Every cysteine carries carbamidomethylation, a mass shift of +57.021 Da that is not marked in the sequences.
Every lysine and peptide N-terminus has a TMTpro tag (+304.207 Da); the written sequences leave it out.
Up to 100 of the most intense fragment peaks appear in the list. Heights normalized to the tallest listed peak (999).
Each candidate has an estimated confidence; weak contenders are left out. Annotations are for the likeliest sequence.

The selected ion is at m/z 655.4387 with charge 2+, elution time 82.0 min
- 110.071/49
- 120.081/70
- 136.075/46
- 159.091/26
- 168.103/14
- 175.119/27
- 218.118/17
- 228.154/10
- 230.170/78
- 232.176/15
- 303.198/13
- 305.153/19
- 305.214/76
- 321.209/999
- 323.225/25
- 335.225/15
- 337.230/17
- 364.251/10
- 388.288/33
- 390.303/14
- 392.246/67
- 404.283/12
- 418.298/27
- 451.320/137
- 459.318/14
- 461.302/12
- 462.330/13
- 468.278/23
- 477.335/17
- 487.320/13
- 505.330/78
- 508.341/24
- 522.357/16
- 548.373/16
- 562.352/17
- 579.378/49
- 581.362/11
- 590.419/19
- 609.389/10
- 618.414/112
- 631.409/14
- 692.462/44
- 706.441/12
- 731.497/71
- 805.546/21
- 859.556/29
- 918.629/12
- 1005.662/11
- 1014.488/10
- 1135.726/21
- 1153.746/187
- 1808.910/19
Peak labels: y1+ (451.320), y5+ (805.546), y6+ (918.629), b1+ (392.246), b2+ (505.330), b3+ (562.352), b6+ (859.556), y3-NH3+ (618.414), y4-NH3+ (731.497), b2-H2O+ (487.320), a1+ (364.251), a2+ (477.335), cleaved tag (305.214)
Rank 1: SLGLAIK
Confidence in the match: likely

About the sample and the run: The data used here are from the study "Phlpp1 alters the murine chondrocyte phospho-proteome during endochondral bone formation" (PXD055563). The material is from Mus musculus. Recorded for this sample: material: chondrocytes; extract: total protein (unenriched); fraction: 10. Protein digestion was performed with trypsin. Instrument: Orbitrap Fusion Lumos.